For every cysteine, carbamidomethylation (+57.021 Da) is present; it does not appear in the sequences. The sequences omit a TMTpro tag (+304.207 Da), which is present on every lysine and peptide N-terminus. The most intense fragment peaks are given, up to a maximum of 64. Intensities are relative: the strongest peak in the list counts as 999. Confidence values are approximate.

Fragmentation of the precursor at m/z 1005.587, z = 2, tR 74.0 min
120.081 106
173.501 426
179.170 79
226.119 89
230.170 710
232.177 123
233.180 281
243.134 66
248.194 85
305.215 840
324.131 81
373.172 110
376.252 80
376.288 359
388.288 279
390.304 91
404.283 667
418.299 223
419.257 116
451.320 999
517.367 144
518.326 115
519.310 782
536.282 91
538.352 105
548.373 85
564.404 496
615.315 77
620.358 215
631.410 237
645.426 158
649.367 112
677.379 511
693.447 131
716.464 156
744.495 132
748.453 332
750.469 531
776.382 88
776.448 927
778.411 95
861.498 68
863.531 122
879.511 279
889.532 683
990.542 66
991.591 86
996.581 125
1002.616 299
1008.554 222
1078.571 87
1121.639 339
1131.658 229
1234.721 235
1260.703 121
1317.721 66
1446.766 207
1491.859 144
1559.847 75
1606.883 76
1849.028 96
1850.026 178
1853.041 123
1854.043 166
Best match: VDTGVILEEGELK
Estimated confidence: almost certain
Alternatives: none
Intensity explained: 66%; Bond coverage: 12 of 12; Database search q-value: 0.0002; Protein: Cleavage and polyadenylation specificity factor subunit 2 (Cpsf2, A0A0G2KA08); Protein's organism: Rattus norvegicus; Residues whose order the peaks leave open: none
Labelled peaks: 243.134 is int(LE); 305.215 is tag ion; 373.172 is int(DTGV); 376.288 is a1; 404.283 is b1; 451.320 is y1; 519.310 is b2; 564.404 is y2; 620.358 is b3; 677.379 is b4; 693.447 is y3; 748.453 is a5; 750.469 is y4; 776.448 is b5; 861.498 is y5-H2O; 879.511 is y5; 889.532 is b6; 990.542 is y6-H2O; 996.581 is parent-H2O²⁺; 1002.616 is b7; 1008.554 is y6; 1121.639 is y7; 1131.658 is b8; 1234.721 is y8; 1260.703 is b9; 1317.721 is b10; 1446.766 is b11; 1491.859 is y11; 1559.847 is b12; 1606.883 is y12

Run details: The sample comes from Rattus norvegicus. Sample conditions: material: whole brain. Enzyme: trypsin. Data were collected with HCD fragmentation on Orbitrap Fusion.